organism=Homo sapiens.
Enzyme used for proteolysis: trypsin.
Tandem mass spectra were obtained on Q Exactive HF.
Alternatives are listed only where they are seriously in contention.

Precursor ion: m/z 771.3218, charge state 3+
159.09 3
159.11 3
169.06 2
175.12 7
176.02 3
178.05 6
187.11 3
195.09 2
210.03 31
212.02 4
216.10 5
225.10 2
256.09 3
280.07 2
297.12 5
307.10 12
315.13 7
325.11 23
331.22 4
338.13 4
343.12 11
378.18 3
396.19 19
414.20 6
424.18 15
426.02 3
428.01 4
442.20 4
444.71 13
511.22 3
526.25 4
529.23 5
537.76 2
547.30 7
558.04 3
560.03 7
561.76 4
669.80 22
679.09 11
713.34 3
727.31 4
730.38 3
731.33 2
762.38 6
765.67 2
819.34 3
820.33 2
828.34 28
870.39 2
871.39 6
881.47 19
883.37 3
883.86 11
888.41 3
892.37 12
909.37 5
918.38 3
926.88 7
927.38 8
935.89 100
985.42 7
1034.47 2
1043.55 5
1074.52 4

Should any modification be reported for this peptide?
Yes, it has cyclisation to pyroglutamate on the N-terminus.

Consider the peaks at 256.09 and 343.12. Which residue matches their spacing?
That is a gap of 87.03, so it matches serine (S) (residue mass 87.03).

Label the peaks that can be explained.
175.12: y1, 331.22: y2, 547.30: y4, 396.19: y6++, 444.71: y7++, 526.25: y8++, 561.76: y9++, 669.80: y11++, 727.31: y12++, 828.34: y14++, 892.37: y15++, 935.89: y16++, 985.42: y17++, 169.06: b2, 256.09: b3, 343.12: b4, 442.20: b5, 529.23: b6, 871.39: y7-NH3, 819.34: y14-H2O++, 883.37: y15-H2O++, 883.86: y15-NH3++, 926.88: y16-H2O++, 927.38: y16-NH3++, 325.11: b4-H2O, 424.18: b5-H2O, 511.22: b6-H2O, 315.13: a4, 414.20: a5, 159.11: internal-SV-CO, 187.11: internal-SV, 216.10: internal-SQ

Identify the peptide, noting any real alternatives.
{"[Gln->pyro-Glu]-QGSSVSQDSDSEAYPEDSERR": "almost certain"}

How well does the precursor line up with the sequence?
With a calculated m/z of 771.3230, the error comes to -1.6 ppm.

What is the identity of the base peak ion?
The ion at m/z 935.89 is y16++, corresponding to the last 16 residues (SQDSDSEAYPEDSERR), charge 2+.

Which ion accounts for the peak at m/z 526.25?
The signal at m/z 526.25 corresponds to y8++, namely the last 8 residues (YPEDSERR), charge 2+.

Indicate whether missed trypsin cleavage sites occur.
It contains 1, located after R20.